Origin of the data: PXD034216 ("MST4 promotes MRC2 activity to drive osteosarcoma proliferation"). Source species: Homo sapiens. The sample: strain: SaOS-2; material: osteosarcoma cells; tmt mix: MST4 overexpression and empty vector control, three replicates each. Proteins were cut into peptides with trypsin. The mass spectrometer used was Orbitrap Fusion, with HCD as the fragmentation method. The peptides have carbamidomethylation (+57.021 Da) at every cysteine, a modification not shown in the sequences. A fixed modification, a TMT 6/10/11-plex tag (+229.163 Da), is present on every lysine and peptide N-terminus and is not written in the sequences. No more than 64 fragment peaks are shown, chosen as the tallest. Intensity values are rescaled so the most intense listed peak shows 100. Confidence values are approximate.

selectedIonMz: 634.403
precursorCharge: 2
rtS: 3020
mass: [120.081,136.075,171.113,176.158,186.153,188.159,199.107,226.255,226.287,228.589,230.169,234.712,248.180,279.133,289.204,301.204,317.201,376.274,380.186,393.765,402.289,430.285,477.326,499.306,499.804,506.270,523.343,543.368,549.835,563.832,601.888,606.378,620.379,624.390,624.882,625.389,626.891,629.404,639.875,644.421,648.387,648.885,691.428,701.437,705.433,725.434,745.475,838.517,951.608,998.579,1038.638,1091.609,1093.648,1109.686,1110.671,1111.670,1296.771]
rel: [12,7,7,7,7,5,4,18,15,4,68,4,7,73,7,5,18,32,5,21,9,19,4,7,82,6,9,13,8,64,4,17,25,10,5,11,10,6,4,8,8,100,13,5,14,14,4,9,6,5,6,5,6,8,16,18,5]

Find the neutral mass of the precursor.
Taking the proton mass 1.00728 off the m/z and then multiplying by 2 gives 1266.791 Da.

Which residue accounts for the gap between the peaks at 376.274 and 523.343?
The difference is 147.069, which corresponds to phenylalanine (F), residue mass 147.068.

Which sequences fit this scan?
SLLTTFK - 0.99

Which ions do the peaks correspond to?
[(376.274, "y1"), (523.343, "y2"), (624.390, "y3"), (725.434, "y4"), (838.517, "y5"), (951.608, "y6"), (317.201, "b1"), (430.285, "b2"), (543.368, "b3"), (644.421, "b4"), (745.475, "b5"), (606.378, "y3-H2O"), (289.204, "a1"), (402.289, "a2"), (625.389, "precursor-H2O++"), (120.081, "immonium F"), (230.169, "intact tag")]

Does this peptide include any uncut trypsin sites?
None present.